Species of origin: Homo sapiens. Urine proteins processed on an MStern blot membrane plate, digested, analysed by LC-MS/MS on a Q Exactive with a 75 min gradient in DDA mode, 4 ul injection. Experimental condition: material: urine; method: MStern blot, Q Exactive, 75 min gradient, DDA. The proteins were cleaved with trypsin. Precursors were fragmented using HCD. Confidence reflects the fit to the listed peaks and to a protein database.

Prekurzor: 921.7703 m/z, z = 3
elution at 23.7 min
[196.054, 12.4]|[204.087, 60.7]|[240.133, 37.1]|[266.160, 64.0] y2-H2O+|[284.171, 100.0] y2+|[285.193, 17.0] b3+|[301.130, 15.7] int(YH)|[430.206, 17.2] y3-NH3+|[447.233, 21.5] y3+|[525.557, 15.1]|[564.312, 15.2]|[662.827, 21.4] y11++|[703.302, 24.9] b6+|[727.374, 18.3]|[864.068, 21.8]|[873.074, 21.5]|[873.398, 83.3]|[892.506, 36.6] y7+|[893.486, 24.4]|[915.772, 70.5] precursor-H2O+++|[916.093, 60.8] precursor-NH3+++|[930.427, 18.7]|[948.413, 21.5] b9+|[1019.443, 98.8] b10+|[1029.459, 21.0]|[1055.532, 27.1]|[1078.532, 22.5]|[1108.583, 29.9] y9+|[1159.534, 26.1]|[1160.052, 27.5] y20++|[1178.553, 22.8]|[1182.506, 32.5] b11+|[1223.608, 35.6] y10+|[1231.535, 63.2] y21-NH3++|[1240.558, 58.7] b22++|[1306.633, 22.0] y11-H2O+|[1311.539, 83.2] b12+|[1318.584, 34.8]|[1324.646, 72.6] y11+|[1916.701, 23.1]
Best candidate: KGVC(cam)EETSGAYEKTDTDGKFLYHK
Confidence: 0.99
Other candidates: none found
PTMs: carbamidomethylation on C4
Theoretical neutral mass: 2762.2858 Da
Share of listed intensity explained: 66%
Precursor neutral mass: 2762.289 Da